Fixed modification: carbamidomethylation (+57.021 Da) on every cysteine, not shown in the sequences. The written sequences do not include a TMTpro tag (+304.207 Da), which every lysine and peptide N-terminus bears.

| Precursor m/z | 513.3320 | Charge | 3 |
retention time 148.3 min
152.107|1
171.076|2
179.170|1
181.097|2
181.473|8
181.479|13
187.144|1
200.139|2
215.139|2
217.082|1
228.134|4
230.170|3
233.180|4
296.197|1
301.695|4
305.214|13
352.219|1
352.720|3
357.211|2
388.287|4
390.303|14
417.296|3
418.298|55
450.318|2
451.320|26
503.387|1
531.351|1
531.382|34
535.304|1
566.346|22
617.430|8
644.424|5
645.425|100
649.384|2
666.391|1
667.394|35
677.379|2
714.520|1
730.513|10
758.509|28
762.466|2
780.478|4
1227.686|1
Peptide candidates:
- IINLLTDK [65%]
- IINILTDK [30%]
The I/L forms fit the peaks equally well.
Peak assignments (best match):
- 187.144: int(LT-CO)
- 200.139: int(IN-CO)
- 215.139: int(LT)
- 217.082: int(TD)
- 228.134: int(IN)
- 305.214: whole tag
- 390.303: a1
- 418.298: b1
- 451.320: y1
- 503.387: a2
- 531.382: b2
- 566.346: y2
- 617.430: a3
- 645.425: b3
- 649.384: y3-H2O
- 667.394: y3
- 730.513: a4
- 758.509: b4
- 762.466: y4-H2O
- 780.478: y4

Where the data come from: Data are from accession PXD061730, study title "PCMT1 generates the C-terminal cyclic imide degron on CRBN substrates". Organisms in this study: Homo sapiens and Mus musculus. The study tests whether the enzyme PCMT1 forms the C-terminal cyclic imide degron recognised by cereblon (CRBN), and how PCMT1 and CRBN regulate substrates such as GLUL and PPA1. The deposited runs are high-pH fractions of one TMT-multiplexed proteome of hippocampus from wild-type and Crbn knockout mice, with 4 mice per genotype. Recorded for this sample: run type: fraction series; material: hippocampus; tmt channels: wild type and Crbn knockout mice (4 each); fraction: 10. Digest: trypsin. MS instrument: Orbitrap Eclipse | fragmentation: HCD.